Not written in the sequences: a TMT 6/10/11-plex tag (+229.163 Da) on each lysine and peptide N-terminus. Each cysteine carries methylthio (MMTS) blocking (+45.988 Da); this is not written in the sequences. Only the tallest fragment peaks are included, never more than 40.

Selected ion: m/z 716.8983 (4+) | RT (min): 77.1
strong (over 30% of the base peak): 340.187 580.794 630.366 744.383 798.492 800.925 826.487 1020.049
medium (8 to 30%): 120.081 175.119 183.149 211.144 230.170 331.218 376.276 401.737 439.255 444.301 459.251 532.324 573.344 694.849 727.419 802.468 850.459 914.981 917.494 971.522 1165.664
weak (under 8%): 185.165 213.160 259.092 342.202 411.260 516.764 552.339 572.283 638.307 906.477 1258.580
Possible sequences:
1. TLEGPVPLEVIVIDQN(deam)DNRPIFR (confidence 0.98)
Precursor error: -0.2 ppm
Matched intensity: 96%
Backbone bonds with an ion: 19 of 22
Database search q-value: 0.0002
Measured neutral mass: 2863.564 Da
Assigned peaks:
| m/z | ion |
|---|---|
| 175.119 | y1 |
| 532.324 | y4 |
| 802.468 | y6 |
| 401.737 | y6²⁺ |
| 917.494 | y7 |
| 459.251 | y7²⁺ |
| 516.764 | y8²⁺ |
| 580.794 | y9²⁺ |
| 638.307 | y10²⁺ |
| 694.849 | y11²⁺ |
| 744.383 | y12²⁺ |
| 800.925 | y13²⁺ |
| 850.459 | y14²⁺ |
| 914.981 | y15²⁺ |
| 971.522 | y16²⁺ |
| 1020.049 | y17²⁺ |
| 331.218 | b1 |
| 444.301 | b2 |
| 573.344 | b3 |
| 630.366 | b4 |
| 727.419 | b5 |
| 826.487 | b6 |
| 1165.664 | b9 |
| 572.283 | y9-NH3²⁺ |
| 1258.580 | y10-NH3 |
| 798.492 | a6 |
| 183.149 | internal PL-CO |
| 185.165 | internal VI-CO |
| 211.144 | internal PL |
| 213.160 | internal VI |
| 340.187 | internal PLE |
| 342.202 | internal LEV |
| 439.255 | internal VPLE |
| 552.339 | internal PLEVI |
| 120.081 | immonium F |
| 230.170 | whole tag |

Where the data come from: Source species: Mus musculus. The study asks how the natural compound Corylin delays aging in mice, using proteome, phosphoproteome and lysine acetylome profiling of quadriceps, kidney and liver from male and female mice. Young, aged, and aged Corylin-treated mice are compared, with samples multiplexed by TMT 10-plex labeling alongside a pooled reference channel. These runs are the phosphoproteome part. Protein cleavage by trypsin. Source instrument: Orbitrap Fusion Lumos.